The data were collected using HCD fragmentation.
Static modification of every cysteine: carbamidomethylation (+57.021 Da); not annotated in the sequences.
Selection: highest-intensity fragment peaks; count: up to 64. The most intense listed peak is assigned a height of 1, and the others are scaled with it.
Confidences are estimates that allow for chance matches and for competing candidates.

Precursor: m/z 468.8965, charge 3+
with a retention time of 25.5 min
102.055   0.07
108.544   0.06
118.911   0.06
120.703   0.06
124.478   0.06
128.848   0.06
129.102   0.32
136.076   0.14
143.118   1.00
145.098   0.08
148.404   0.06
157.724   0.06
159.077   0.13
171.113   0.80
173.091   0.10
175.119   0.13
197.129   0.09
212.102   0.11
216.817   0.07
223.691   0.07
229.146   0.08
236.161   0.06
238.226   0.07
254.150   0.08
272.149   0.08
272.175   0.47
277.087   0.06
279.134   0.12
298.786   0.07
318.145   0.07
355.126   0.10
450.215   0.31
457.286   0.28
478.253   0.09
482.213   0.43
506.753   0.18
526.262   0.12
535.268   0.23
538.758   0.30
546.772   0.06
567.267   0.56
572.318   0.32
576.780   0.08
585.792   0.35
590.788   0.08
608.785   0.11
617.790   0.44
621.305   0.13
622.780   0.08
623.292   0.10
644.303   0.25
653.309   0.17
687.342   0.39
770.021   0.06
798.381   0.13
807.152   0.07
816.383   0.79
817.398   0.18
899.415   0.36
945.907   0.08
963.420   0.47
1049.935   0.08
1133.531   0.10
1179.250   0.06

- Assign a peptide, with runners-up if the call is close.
  VATGLM[+15.9949]EDDGKPR, 99%

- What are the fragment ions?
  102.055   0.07 imm. E
108.544   0.06 unknown
118.911   0.06 unknown
120.703   0.06 unknown
124.478   0.06 unknown
128.848   0.06 unknown
129.102   0.32 unknown
136.076   0.14 unknown
143.118   1.00 a2
145.098   0.08 internal AT-CO
148.404   0.06 unknown
157.724   0.06 unknown
159.077   0.13 internal TG
171.113   0.80 b2
173.091   0.10 internal AT
175.119   0.13 y1
197.129   0.09 unknown
212.102   0.11 unknown
216.817   0.07 unknown
223.691   0.07 unknown
229.146   0.08 y4++
236.161   0.06 unknown
238.226   0.07 unknown
254.150   0.08 b3-H2O
272.149   0.08 unknown
272.175   0.47 y2
277.087   0.06 internal M[+15.9949]E
279.134   0.12 unknown
298.786   0.07 unknown
318.145   0.07 unknown
355.126   0.10 unknown
450.215   0.31 y8-CH4SO++
457.286   0.28 y4
478.253   0.09 unknown
482.213   0.43 y8++
506.753   0.18 y9-CH4SO++
526.262   0.12 unknown
535.268   0.23 unknown
538.758   0.30 y9++
546.772   0.06 unknown
567.267   0.56 b11++
572.318   0.32 y5
576.780   0.08 unknown
585.792   0.35 y11-CH4SO++
590.788   0.08 unknown
608.785   0.11 y11-H2O++
617.790   0.44 y11++
621.305   0.13 unknown
622.780   0.08 unknown
623.292   0.10 unknown
644.303   0.25 y12-H2O++
653.309   0.17 y12++
687.342   0.39 y6
770.021   0.06 unknown
798.381   0.13 y7-H2O
807.152   0.07 unknown
816.383   0.79 y7
817.398   0.18 unknown
899.415   0.36 unknown
945.907   0.08 unknown
963.420   0.47 y8
1049.935   0.08 unknown
1133.531   0.10 b11
1179.250   0.06 unknown

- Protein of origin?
  Ribosomal protein S6 kinase alpha-1 (RPS6KA1, Q15418), residues 382 to 394.

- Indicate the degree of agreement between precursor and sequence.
  The error is -2.7 ppm, given a calculated m/z of 468.8978.